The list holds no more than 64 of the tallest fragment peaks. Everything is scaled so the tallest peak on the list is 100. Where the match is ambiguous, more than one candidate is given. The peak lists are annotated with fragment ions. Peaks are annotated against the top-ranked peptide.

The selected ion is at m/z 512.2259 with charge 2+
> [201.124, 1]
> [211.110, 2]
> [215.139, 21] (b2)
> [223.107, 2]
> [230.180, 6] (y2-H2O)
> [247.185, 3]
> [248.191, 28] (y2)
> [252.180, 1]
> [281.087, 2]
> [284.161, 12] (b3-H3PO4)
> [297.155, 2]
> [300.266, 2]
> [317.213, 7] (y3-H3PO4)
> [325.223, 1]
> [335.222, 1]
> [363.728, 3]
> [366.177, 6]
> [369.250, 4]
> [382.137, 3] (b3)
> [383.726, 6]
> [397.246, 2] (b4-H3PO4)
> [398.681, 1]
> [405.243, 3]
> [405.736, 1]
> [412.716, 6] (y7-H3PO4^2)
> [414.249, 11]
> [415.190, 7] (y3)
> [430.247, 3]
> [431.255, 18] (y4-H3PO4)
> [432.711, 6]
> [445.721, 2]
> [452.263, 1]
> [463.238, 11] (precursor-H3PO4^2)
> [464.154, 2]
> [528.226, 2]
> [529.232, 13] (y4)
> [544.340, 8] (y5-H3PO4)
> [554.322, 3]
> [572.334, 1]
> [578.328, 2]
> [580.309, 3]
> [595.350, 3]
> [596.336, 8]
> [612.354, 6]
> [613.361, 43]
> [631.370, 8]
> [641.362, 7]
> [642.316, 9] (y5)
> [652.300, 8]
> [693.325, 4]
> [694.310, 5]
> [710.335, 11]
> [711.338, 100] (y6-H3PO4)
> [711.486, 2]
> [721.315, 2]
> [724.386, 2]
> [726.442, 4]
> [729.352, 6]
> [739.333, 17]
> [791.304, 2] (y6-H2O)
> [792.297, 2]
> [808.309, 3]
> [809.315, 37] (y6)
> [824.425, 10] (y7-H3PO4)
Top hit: TIS(ph)INS(ph)PK(+4) [99%]
Elemental formula: C37H64[2H]4N10O19P2
Mass error: -1.6 ppm
Bonds covered: 5 of 7
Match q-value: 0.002
Source protein: PHD and RING finger domain-containing protein 1 (PHRF1, Q9P1Y6)
Position in protein: 862-869
Taxon: Homo sapiens
Stretches of unproven order: T1-I2, P7-K8

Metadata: organism=Homo sapiens. Digested with trypsin. Instrument and fragmentation method: Q Exactive HF-X, HCD.